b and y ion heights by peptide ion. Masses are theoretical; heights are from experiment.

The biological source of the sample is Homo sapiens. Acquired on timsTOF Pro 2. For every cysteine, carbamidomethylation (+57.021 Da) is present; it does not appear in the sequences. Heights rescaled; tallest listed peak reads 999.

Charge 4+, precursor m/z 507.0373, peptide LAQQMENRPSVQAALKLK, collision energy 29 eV
260.197 409 y2+
313.187 772 b3+
388.292 605 y3+
501.376 318 y4+
578.282 212 b10++
643.450 726 y6+
662.907 348 y12++
727.428 999 y13++
771.509 348 y7+
792.948 303 y14++
1054.662 560 y10+

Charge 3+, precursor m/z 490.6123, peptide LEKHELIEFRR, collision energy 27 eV
331.220 145 y2+
360.711 898 y5++
417.253 999 y6++
478.288 420 y3+
481.775 145 y7++
550.304 869 y8++
614.352 825 y9++
637.330 550 b5+
678.873 825 y10++
720.415 463 y5+
833.499 304 y6+
992.541 333 b8+

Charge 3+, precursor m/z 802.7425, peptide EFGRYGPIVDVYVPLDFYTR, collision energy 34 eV
276.167 420 y2+
277.118 44 b2+
334.140 208 b3+
355.666 177 b6++
439.230 133 y3+
456.235 393 y7++
460.735 110 b8++
490.241 49 b4+
505.769 221 y8++
510.269 429 b9++
567.783 473 b10++
586.298 53 y4+
587.301 97 y9++
617.317 464 b11++
636.835 106 y10++
653.304 146 b5+
698.848 212 b12++
701.325 225 y5+
710.326 44 b6+
748.383 93 b13++
814.409 177 y6+
911.462 999 y7+
920.462 159 b8+
1010.531 93 y8+
1019.531 181 b9+
1065.555 367 y18++
1116.554 234 b19++
1134.558 49 b10+
1173.594 190 y9+
1233.626 195 b11+
1272.662 172 y10+
1387.689 49 y11+
1396.690 44 b12+
1486.758 49 y12+
1495.758 274 b13+

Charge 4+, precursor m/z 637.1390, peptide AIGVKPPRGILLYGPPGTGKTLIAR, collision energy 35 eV
242.150 725 b3+
410.264 306 b8++
458.782 89 y9++
472.324 403 y4+
507.309 483 y10++
551.858 290 b11++
555.835 999 y11++
573.372 282 y5+
584.346 354 y12++
608.400 346 b12++
689.932 185 b13++
718.443 89 b14++
758.488 185 y7+
859.536 266 y8+
916.557 250 y9+
987.088 540 b20++
989.625 97 b10+
1013.610 548 y10+
1039.118 387 y20++
1103.165 556 y21++
1110.663 226 y11+
1167.684 379 y12+
1330.748 89 y13+

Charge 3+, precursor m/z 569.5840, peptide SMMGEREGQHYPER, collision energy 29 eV
350.120 179 b3+
351.172 423 y5++
401.214 661 y3+
564.278 503 y4+
572.237 344 b10++
586.284 417 y9++
650.805 79 y10++
679.316 886 y11++
701.337 390 y5+
702.295 661 b12++
744.836 999 y12++
1006.408 470 b9+

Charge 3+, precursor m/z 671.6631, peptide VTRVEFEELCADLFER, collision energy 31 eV
293.171 666 b5++
304.162 611 y2+
357.224 79 b3+
366.706 824 b6++
451.230 206 y3+
455.708 500 y7++
495.748 246 b8++
512.250 254 y8++
564.314 595 y4+
585.336 87 b5+
641.293 349 y10++
679.341 611 y5+
732.404 484 b6+
750.378 516 y6+
861.446 349 b7+
910.409 928 y7+
990.489 999 b8+
1023.493 404 y8+
1103.573 507 b9+
1152.535 79 y9+

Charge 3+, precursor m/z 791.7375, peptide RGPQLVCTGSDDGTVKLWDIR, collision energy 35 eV
288.203 682 y2+
403.230 228 y3+
465.282 594 y7++
528.766 692 b10++
544.317 435 y9++
589.309 109 y4+
601.830 218 y10++
643.793 287 b12++
651.394 109 b6+
702.393 475 y5+
731.370 99 y13++
811.424 297 b7+
830.488 99 y6+
892.952 237 b17++
912.472 99 b8+
929.557 277 y7+
969.493 415 b9+
985.991 257 b18++
1030.604 208 y8+
1043.505 999 b19++
1056.526 396 b10+
1080.541 129 y19++
1100.047 198 b20++
1109.052 643 y20++
1171.552 99 b11+
1286.579 99 b12+
1317.680 603 y11+
1343.601 317 b13+
1543.717 376 b15+

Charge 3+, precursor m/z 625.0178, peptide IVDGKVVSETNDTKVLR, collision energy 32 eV
258.187 861 y4++
288.203 524 y2+
308.711 312 y5++
328.187 450 b3+
366.224 999 y6++
387.271 587 y3+
423.246 562 y7++
473.769 924 y8++
513.303 362 b5+
514.785 737 b10++
515.366 312 y4+
538.291 287 y9++
581.807 662 y10++
612.372 899 b6+
616.414 861 y5+
631.341 549 y11++
680.875 762 y12++
711.440 425 b7+
731.441 450 y6+
743.891 487 b14++
744.923 549 y13++
773.433 487 y14++
830.947 575 y15++
845.484 125 y7+
880.481 575 y16++
927.515 475 b9+
946.532 562 y8+
1075.574 125 y9+
1142.605 137 b11+
1162.606 500 y10+
1261.675 824 y11+
1360.743 250 y12+

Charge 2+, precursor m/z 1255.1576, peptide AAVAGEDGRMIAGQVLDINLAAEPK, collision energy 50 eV
444.245 458 y4+
499.251 999 b6+
515.282 416 y5+
1071.525 416 b11+
1327.642 999 b14+

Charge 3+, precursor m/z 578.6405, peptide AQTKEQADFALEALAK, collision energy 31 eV
218.150 380 y2+
331.234 218 y3+
402.271 281 y4+
429.246 408 b4+
510.243 535 b9++
531.314 436 y5+
558.288 387 b5+
644.398 443 y6+
686.347 155 b6+
715.435 999 y7+
717.385 429 y13++
757.384 70 b7+
767.909 394 y14++
862.503 584 y8+
872.411 366 b8+
977.530 289 y9+
1048.567 70 y10+
1090.516 70 b10+
1176.626 239 y11+